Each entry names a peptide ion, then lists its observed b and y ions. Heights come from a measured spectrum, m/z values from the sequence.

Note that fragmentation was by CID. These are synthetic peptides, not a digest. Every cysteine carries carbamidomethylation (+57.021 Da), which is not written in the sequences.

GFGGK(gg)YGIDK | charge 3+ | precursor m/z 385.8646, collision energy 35
595.309=30(y5)  561.278=10(b5)  476.248=1000(y8++)  447.727=60(b8++)  432.245=90(y4)
419.227=30(y6++)  375.224=20(y3)  362.674=60(b6++)  298.158=30(y5++)  281.143=30(b5++)
262.140=30(y2)  216.626=10(y4++)  205.097=110(b2)

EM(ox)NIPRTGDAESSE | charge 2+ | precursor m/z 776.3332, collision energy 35
1317.574=20(b12)  1275.581=40(y12)  1230.542=70(b11)  1161.538=30(y11)  1101.499=30(b10)
1048.454=1000(y10)  1030.462=90(b9)  951.401=20(y9)  858.414=20(b7)  795.300=20(y8)
757.366=20(b6)  711.812=10(y13++)  702.807=90(b13++)  694.253=50(y7)  659.291=60(b12++)
615.775=30(b11++)  522.204=10(y5)  504.212=100(b4)  476.204=30(y9++)  458.221=250(b8++)
451.167=10(y4)  391.128=20(b3)  322.124=30(y3)  277.085=10(b2)  235.092=10(y2)

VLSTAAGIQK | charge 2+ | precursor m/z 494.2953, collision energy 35
888.515=30(y9)  841.478=60(b9)  775.431=1000(y8)  713.419=30(b8)  688.399=140(y7)
587.351=130(y6)  543.314=70(b6)  516.314=300(y5)  472.277=120(b5)  445.277=170(y4)
444.761=30(y9++)  401.239=20(b4)  388.255=80(y3)  300.192=60(b3)  275.171=20(y2)
258.661=10(y5++)  213.160=320(b2)

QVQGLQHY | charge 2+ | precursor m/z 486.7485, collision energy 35
791.416=10(b7)  745.363=320(y6)  654.357=20(b6)  617.304=1000(y5)  560.283=130(y4)
526.298=30(b5)  447.199=680(y3)  422.719=20(y7++)  413.214=10(b4)  396.212=810(b7++)
373.185=540(y6++)  356.193=80(b3)  319.140=250(y2)  228.134=120(b2)  182.081=60(y1)

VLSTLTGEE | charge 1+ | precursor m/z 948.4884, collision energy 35
849.420=45(y8)  801.435=1000(b8)  736.336=326(y7)  672.393=202(b7)  649.304=169(y6)
615.371=202(b6)  548.256=169(y5)  514.324=157(b5)  435.172=101(y4)  401.239=90(b4)

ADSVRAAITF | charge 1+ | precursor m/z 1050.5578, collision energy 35
885.479=80(b9)  864.494=1000(y8)  784.431=30(b8)  777.462=20(y7)  678.393=10(y6)
671.347=10(b7)  600.310=10(b6)  529.273=30(b5)

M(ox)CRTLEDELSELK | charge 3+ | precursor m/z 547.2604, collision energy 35
1051.418=60(b8)  962.468=230(y8)  922.376=40(b7)  833.425=560(y7)  807.349=140(b6)
747.334=100(b12++)  718.398=220(y6)  690.792=130(b11++)  678.306=170(b5)  666.854=130(y11++)
626.271=60(b10++)  589.356=540(y5)  588.803=40(y10++)  582.755=180(b9++)  565.222=80(b4)
538.280=470(y9++)  526.213=1000(b8++)  481.737=60(y8++)  476.271=670(y4)  464.174=60(b3)
461.691=330(b7++)  417.216=90(y7++)  404.178=350(b6++)  389.239=100(y3)  359.703=20(y6++)
339.657=130(b5++)  308.073=40(b2)  295.181=20(y5++)  283.115=30(b4++)  260.197=210(y2)

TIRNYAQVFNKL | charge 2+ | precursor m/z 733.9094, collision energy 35
1252.680=11(y10)  1207.622=506(b10)  1096.579=34(y9)  1093.579=575(b9)  982.536=23(y8)
946.510=1000(b8)  847.442=471(b7)  819.472=69(y7)  748.435=23(y6)  719.383=161(b6)
683.385=23(y11++)  668.362=115(b11++)  648.346=126(b5)  626.844=57(y10++)  620.377=138(y5)
604.315=46(b10++)  547.293=34(b9++)  521.308=149(y4)  485.283=34(b4)  473.759=57(b8++)
424.225=23(b7++)  374.240=103(y3)  371.240=34(b3)  260.197=69(y2)

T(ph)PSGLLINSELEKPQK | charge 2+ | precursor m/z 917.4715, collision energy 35
1468.837=20(y13)  1462.719=10(b13)  1334.624=10(b12)  1298.731=30(y11)  1205.581=10(b11)
1185.647=40(y10)  1072.563=60(y9)  958.520=10(y8)  876.423=40(b8)  871.488=30(y7)
844.419=30(b15++)  826.965=930(y15++)  778.438=1000(y14++)  742.446=20(y6)  734.922=210(y13++)
731.863=20(b13++)  649.869=10(y11++)  629.362=20(y5)  500.319=80(y4)  372.224=80(y3)

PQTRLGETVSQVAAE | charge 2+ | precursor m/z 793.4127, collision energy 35
1367.728=70(b13)  1360.707=90(y13)  1296.691=210(b12)  1259.659=30(y12)  1197.622=370(b11)
1103.558=30(y11)  1069.564=200(b10)  990.474=60(y10)  982.532=850(b9)  933.452=30(y9)
883.463=210(b8)  804.410=30(y8)  782.416=200(b7)  744.886=60(y14++)  719.886=1000(b14++)
703.362=90(y7)  684.367=940(b13++)  680.857=80(y13++)  653.373=200(b6)  648.849=600(b12++)
630.333=80(y12++)  604.294=310(y6)  599.315=850(b11++)  596.352=160(b5)  535.285=70(b10++)
517.262=80(y5)  491.769=50(b9++)  483.267=210(b4)  442.235=70(b8++)  391.711=20(b7++)
389.203=130(y4)  327.166=60(b3)  290.135=30(y3)  226.119=10(b2)

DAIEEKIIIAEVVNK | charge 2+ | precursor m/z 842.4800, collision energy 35
1537.847=110(b14)  1423.804=420(b13)  1324.736=370(b12)  1225.667=500(b11)  1096.625=370(b10)
1025.588=870(b9)  998.624=170(y9)  912.504=1000(b8)  885.540=490(y8)  799.420=840(b7)
784.967=710(y14++)  772.456=950(y7)  769.427=320(b14++)  749.448=170(y13++)  712.406=270(b13++)
692.906=400(y12++)  686.336=100(b6)  662.872=100(b12++)  659.372=980(y6)  628.385=20(y11++)
613.337=90(b11++)  588.335=300(y5)  563.863=90(y10++)  548.816=30(b10++)  513.297=200(b9++)
499.816=50(y9++)  459.293=430(y4)  456.755=40(b8++)  443.274=60(y8++)  429.198=60(b4)
400.213=40(b7++)  386.732=20(y7++)  360.224=220(y3)  300.155=120(b3)  261.156=290(y2)

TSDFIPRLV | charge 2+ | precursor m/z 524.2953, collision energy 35
859.504=160(y7)  817.420=20(b7)  744.477=110(y6)  661.319=20(b6)  597.408=180(y5)
564.266=440(b5)  484.324=1000(y4)  473.771=10(y8++)  465.756=50(b8++)  451.182=150(b4)
430.255=20(y7++)  387.271=80(y3)  304.114=60(b3)  231.170=10(y2)  189.087=50(b2)